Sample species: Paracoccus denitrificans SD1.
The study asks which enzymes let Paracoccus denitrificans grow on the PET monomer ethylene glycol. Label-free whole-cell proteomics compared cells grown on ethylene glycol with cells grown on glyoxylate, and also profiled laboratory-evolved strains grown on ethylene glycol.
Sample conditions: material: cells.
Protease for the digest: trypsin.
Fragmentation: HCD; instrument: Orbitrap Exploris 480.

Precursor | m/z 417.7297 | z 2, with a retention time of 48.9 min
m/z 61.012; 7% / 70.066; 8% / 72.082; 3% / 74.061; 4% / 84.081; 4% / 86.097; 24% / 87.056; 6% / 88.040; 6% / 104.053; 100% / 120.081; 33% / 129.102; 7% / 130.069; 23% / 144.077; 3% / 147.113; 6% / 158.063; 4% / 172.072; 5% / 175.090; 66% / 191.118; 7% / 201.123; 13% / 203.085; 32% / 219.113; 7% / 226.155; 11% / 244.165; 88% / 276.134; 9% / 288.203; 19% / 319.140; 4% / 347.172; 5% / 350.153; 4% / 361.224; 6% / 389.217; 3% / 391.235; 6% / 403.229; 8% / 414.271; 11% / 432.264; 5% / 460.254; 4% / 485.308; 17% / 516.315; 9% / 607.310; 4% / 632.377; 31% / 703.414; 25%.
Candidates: {"MAFAGLPK": "very strong, 99%"}
PTMs: none; Bond coverage: 6 of 7; Source protein: Cytochrome c-552 (cycM, P54820); Taxon: Paracoccus denitrificans
Peak assignments: 70.066 imm. P; 84.081 imm. K-NH3; 86.097 imm. L/I; 104.053 imm. M; 120.081 imm. F; 129.102 y1-H2O+; 147.113 y1+; 175.090 a2+; 191.118 internal AF-CO; 203.085 b2+; 219.113 internal AF; 226.155 y2-H2O+; 244.165 y2+; 276.134 internal FAG; 347.172 internal AFAG; 350.153 b3+; 389.217 internal FAGL; 414.271 y4+; 485.308 y5+; 632.377 y6+; 703.414 y7+